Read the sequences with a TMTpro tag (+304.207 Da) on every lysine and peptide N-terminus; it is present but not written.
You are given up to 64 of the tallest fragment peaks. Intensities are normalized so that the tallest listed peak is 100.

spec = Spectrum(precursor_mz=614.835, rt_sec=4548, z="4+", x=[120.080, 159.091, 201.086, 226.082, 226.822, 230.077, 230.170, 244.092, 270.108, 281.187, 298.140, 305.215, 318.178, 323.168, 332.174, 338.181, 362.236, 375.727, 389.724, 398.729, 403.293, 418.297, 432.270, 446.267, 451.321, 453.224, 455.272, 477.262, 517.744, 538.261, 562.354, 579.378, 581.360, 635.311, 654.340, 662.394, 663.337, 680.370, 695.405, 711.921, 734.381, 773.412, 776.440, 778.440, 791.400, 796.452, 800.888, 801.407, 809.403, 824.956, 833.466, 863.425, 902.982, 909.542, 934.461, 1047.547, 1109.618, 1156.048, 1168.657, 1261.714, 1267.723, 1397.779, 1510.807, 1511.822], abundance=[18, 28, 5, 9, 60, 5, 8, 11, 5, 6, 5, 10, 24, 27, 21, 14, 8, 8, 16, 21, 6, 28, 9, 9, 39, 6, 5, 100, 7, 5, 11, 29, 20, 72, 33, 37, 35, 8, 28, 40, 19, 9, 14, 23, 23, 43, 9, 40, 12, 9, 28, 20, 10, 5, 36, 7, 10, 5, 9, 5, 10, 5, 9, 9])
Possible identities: {"GDWQNEVNVRDFIQK": 0.99}
Modified residues: only the fixed ones
Monoisotopic mass: 2455.3105 Da
Explained intensity: 37%
Cleavages seen: 10 of 14
Residues the ladder does not order: N8-D11, F12-I13
Explained peaks: imm(F) 120.080 | imm(W) 159.091 | cleaved tag 305.215 | b1 362.236 | y1 451.321 | b2 477.262 | y2-NH3 562.354 | y2 579.378 | y8++ 662.394 | b3 663.337 | y9++ 711.921 | y10++ 776.440 | b4 791.400 | b11-NH3++ 800.888 | b11++ 809.403 | y11-NH3++ 824.956 | y11++ 833.466
Probable second peptide in the scan: IYNTLAEVPAEYR, charge 3, m/z 615.00; its peaks: y2 338.181 | y4 538.261 | b2 581.360 | y5 635.311 | b3 695.405 | y6 734.381 | b4 796.452 | y7 863.425 | b5 909.542 | y8 934.461 | y9 1047.547 | b7 1109.618

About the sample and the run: Proteins were digested with trypsin. MS used: Orbitrap Fusion Lumos.